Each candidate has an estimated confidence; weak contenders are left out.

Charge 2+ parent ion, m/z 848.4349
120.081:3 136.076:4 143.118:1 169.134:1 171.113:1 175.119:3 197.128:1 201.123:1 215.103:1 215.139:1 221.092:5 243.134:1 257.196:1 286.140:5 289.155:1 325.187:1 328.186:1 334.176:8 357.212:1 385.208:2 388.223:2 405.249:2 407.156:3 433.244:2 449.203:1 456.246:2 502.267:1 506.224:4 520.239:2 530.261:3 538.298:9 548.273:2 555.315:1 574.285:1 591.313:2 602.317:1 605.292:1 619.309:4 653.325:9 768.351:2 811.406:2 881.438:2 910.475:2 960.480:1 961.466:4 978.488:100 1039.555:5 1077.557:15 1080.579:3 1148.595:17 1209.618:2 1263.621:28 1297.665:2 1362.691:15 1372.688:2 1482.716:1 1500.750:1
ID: YGIVDAVPLDDSLYR
Confidence: secure, 99%
Also possible: n/a
Calculated mass: 1694.8516 Da; Backbone bonds with an ion: 11 of 14; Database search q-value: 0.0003; Order taken from the database: Y1-G2, S12-Y14
Peak labels: 175.119 (y1+); 538.298 (y4+); 653.325 (y5+); 768.351 (y6+); 881.438 (y7+); 978.488 (y8+); 1077.557 (y9+); 1148.595 (y10+); 1263.621 (y11+); 1362.691 (y12+); 221.092 (b2+); 334.176 (b3+); 433.244 (b4+); 548.273 (b5+); 619.309 (b6+); 960.480 (y8-H2O+); 961.466 (y8-NH3+); 530.261 (b5-H2O+); 405.249 (a4+); 591.313 (a6+); 143.118 (GI-CO internal); 169.134 (VP-CO internal); 171.113 (GI internal); 197.128 (VP internal); 201.123 (SL internal); 215.103 (VD internal); 286.140 (VDA internal); 328.186 (IVD internal); 385.208 (GIVD internal); 136.076 (Imm-Y)

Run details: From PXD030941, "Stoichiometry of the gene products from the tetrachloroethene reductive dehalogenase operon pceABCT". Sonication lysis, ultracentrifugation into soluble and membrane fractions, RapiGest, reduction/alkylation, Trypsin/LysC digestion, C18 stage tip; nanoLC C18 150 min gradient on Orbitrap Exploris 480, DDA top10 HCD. Digestion protease: trypsin. The peptides were measured on Orbitrap Exploris 480.